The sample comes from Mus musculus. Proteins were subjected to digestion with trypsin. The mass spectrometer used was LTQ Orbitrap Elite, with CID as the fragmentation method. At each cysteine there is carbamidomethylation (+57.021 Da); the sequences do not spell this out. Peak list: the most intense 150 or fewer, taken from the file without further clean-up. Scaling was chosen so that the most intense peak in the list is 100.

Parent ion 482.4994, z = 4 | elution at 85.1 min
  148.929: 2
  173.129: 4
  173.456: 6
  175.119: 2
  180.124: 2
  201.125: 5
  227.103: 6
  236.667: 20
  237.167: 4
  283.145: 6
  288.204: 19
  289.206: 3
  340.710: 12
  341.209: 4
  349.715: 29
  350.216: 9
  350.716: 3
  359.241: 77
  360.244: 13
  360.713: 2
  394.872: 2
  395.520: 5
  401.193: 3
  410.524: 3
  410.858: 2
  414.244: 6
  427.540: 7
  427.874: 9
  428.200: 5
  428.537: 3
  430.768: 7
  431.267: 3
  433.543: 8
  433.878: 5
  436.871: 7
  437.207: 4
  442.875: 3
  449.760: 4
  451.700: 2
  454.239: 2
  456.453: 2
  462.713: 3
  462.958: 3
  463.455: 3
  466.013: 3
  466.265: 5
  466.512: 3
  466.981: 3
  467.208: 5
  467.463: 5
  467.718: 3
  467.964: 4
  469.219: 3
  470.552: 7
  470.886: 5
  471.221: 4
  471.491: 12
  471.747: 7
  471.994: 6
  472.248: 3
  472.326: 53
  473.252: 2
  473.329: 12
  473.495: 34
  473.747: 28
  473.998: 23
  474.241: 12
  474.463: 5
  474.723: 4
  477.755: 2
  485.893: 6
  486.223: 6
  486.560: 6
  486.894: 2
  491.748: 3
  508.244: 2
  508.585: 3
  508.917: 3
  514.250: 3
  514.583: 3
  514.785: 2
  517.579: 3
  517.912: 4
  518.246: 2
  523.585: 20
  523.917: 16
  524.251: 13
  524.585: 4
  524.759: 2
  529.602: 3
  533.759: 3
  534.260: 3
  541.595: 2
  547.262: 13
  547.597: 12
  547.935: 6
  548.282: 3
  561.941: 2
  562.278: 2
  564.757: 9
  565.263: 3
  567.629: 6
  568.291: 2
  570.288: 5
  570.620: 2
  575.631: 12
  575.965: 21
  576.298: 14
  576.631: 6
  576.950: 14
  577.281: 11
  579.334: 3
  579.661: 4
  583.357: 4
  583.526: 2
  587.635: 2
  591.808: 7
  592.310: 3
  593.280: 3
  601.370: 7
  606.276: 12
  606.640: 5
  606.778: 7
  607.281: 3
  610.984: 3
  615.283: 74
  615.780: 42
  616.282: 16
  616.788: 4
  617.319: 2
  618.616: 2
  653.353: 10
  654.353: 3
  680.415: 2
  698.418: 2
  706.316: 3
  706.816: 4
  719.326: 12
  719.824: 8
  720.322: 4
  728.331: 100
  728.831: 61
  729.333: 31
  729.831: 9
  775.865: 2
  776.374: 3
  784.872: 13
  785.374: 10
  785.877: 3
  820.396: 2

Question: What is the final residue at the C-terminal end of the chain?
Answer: It is arginine (R).

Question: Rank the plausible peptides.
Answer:
- SLEDHRFENTPEIAIR: 99%

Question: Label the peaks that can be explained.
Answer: {"175.119": "y1 +R", "288.204": "y2 +I", "359.241": "y3 +A", "180.124": "y3++", "472.326": "y4 +I", "236.667": "y4++", "601.370": "y5 +E", "698.418": "y6 +P", "349.715": "y6++", "201.125": "b2 +SL", "564.757": "b9++", "615.283": "b10++ +T", "410.524": "b10+++", "442.875": "b11+++ +P", "728.331": "b12++ +E", "485.893": "b12+++", "784.872": "b13++ +I", "523.585": "b13+++", "820.396": "b14++ +A", "547.262": "b14+++", "583.357": "y5-H2O", "680.415": "y6-H2O", "340.710": "y6-H2O++", "606.276": "b10-H2O++", "719.326": "b12-H2O++", "775.865": "b13-H2O++", "173.129": "a2", "227.103": "internal-PE", "237.167": "y4++ isotope", "289.206": "y2 isotope", "341.209": "y6-H2O++ isotope", "350.216": "y6++ isotope", "350.716": "y6++ 2nd isotope", "360.244": "y3 isotope", "410.858": "b10+++ isotope", "473.329": "y4 isotope", "486.223": "b12+++ isotope", "486.560": "b12+++ 2nd isotope", "486.894": "b12+++ 3rd isotope", "523.917": "b13+++ isotope", "524.251": "b13+++ 2nd isotope", "524.585": "b13+++ 3rd isotope", "547.597": "b14+++ isotope", "547.935": "b14+++ 2nd isotope", "565.263": "b9++ isotope", "606.778": "b10-H2O++ isotope", "607.281": "b10-H2O++ 2nd isotope", "615.780": "b10++ isotope", "616.282": "b10++ 2nd isotope", "616.788": "b10++ 3rd isotope", "719.824": "b12-H2O++ isotope", "720.322": "b12-H2O++ 2nd isotope", "728.831": "b12++ isotope", "729.333": "b12++ 2nd isotope", "729.831": "b12++ 3rd isotope", "785.374": "b13++ isotope", "785.877": "b13++ 2nd isotope"}

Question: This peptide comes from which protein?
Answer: Plexin-D1 (Plxnd1, Q3UH93), residues 228 to 243.

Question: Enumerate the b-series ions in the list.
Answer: b2, b9, b10, b11, b12, b13 and b14.

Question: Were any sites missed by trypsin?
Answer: 1, namely after R6.

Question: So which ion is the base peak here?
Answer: At m/z 728.331: b12++, corresponding to the first 12 residues (SLEDHRFENTPE), charge 2+.